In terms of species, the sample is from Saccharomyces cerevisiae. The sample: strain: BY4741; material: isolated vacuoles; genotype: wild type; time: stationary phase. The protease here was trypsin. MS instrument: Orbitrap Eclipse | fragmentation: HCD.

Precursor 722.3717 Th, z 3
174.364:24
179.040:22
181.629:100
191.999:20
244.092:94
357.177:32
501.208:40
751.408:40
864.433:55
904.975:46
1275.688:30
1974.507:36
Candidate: NEISGYIGSGPLIILHPHTM[Oxidation] (probable)
Modified residues: oxidation on M20 | Formula: C97H153N25O29S | Monoisotopic mass: 2164.0987 Da | Mass error: -2.5 ppm | Matched intensity: 57% | Backbone bonds with an ion: 5 of 19 | Species: Saccharomyces cerevisiae | Precursor neutral mass: 2164.093 Da | Specificity: one end was not made by the enzyme
Assignments: 244.092 is b2 | 357.177 is b3 | 501.208 is y4 | 751.408 is y14++ | 864.433 is y7 | 904.975 is y17++